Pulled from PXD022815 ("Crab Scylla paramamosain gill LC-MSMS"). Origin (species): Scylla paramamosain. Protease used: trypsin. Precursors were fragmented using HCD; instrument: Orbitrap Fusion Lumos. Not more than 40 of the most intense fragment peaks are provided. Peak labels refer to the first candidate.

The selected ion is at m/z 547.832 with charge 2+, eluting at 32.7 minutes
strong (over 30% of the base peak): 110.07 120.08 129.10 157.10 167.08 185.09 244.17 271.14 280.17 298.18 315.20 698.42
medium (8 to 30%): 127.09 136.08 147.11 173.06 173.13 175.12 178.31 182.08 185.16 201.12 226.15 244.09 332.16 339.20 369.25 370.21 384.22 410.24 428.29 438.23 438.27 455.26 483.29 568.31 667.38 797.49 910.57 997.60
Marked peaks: 147.11 = y1, 244.17 = y2, 315.20 = y3, 428.29 = y4, 698.42 = y7, 797.49 = y8, 910.57 = y9, 997.60 = y10, 185.09 = b2, 298.18 = b3, 568.31 = b6, 667.38 = b7, 129.10 = y1-H2O, 226.15 = y2-H2O, 167.08 = b2-H2O, 280.17 = b3-H2O, 157.10 = a2, 173.13 = internal SL-CO, 201.12 = internal SL, 271.14 = internal VGN, 370.21 = internal VGNV, 384.22 = internal LVGN
Suggested sequence: PSLVGNVLAPK
Confidence in the match: high, 99%
Mods: none; Theoretical neutral mass: 1093.6495 Da; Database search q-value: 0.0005; Species: Scylla paramamosain